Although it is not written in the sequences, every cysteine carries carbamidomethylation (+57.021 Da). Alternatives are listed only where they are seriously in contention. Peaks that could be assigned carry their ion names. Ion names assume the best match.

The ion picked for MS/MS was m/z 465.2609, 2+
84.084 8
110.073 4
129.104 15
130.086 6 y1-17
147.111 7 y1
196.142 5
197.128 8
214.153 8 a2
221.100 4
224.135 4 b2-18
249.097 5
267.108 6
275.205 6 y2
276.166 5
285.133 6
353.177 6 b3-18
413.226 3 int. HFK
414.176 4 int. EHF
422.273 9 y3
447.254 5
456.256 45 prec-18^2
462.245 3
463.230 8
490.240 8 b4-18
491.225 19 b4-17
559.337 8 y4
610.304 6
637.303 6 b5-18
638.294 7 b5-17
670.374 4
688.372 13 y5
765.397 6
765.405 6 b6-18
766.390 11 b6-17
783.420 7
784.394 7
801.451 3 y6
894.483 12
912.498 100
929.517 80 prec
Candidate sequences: {"QLEHFKK": "secure, 99%"}
Modified residues: none; Theoretical neutral mass: 928.5131 Da; Precursor error: -6.2 ppm; Bonds covered: 6 of 6; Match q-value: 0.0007; Protein: Catalase (katA, P77872); Observed mass: 928.507 Da

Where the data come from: Recorded for this sample: organism: Helicobacter pylori. Protease used: trypsin.